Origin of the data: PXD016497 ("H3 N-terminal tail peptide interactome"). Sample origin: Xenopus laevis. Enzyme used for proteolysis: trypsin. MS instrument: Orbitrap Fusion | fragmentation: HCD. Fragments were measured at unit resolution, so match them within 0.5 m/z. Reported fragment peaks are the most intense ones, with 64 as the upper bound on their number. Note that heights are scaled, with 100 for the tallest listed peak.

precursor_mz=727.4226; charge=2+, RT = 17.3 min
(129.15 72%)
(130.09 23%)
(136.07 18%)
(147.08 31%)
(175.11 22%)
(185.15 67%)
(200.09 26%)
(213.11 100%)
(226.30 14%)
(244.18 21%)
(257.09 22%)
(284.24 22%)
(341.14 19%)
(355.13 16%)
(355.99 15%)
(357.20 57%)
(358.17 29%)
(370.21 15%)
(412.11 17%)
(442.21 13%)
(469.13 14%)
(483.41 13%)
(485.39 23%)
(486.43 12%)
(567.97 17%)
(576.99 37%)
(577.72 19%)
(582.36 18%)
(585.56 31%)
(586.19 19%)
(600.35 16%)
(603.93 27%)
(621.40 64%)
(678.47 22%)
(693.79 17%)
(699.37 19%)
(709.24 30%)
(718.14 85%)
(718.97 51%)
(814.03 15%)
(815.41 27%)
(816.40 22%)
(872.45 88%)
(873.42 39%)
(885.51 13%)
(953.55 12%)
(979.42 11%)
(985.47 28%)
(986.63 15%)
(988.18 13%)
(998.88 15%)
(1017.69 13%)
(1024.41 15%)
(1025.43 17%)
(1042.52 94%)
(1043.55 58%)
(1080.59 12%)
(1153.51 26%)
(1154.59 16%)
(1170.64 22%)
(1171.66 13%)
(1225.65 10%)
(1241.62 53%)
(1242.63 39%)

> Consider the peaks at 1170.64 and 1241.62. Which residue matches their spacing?
A gap of 70.98 fits alanine (A), residue mass 71.04.

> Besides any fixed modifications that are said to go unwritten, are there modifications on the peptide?
No, none.

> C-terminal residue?
Lysine [K].

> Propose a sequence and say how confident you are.
1) VLAQGLGTNDKPLK (secure)

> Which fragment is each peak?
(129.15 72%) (y1-H2O)
(130.09 23%) (?)
(136.07 18%) (?)
(147.08 31%) (y1)
(175.11 22%) (?)
(185.15 67%) (a2)
(200.09 26%) (?)
(213.11 100%) (b2)
(226.30 14%) (?)
(244.18 21%) (?)
(257.09 22%) (?)
(284.24 22%) (b3)
(341.14 19%) (?)
(355.13 16%) (?)
(355.99 15%) (?)
(357.20 57%) (y3)
(358.17 29%) (?)
(370.21 15%) (?)
(412.11 17%) (b4)
(442.21 13%) (?)
(469.13 14%) (b5)
(483.41 13%) (?)
(485.39 23%) (y4)
(486.43 12%) (?)
(567.97 17%) (?)
(576.99 37%) (?)
(577.72 19%) (?)
(582.36 18%) (b6)
(585.56 31%) (?)
(586.19 19%) (?)
(600.35 16%) (y5)
(603.93 27%) (?)
(621.40 64%) (y12^2 or b7-H2O)
(678.47 22%) (?)
(693.79 17%) (?)
(699.37 19%) (?)
(709.24 30%) (?)
(718.14 85%) (precursor-H2O^2)
(718.97 51%) (?)
(814.03 15%) (?)
(815.41 27%) (y7)
(816.40 22%) (?)
(872.45 88%) (y8)
(873.42 39%) (y8 13C)
(885.51 13%) (?)
(953.55 12%) (?)
(979.42 11%) (?)
(985.47 28%) (y9)
(986.63 15%) (y9 13C)
(988.18 13%) (?)
(998.88 15%) (?)
(1017.69 13%) (?)
(1024.41 15%) (?)
(1025.43 17%) (?)
(1042.52 94%) (y10)
(1043.55 58%) (y10 13C)
(1080.59 12%) (b11-NH3)
(1153.51 26%) (?)
(1154.59 16%) (?)
(1170.64 22%) (y11)
(1171.66 13%) (y11 13C)
(1225.65 10%) (?)
(1241.62 53%) (y12)
(1242.63 39%) (y12 13C)

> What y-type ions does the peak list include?
y1, y3, y4, y5, y7, y8, y9, y10, y11 and y12.

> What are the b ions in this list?
b2, b3, b4, b5 and b6.

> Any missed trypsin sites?
Zero.

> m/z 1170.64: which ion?
The peak at m/z 1170.64 belongs to y11, i.e. the last 11 residues (QGLGTNDKPLK), charge 1+.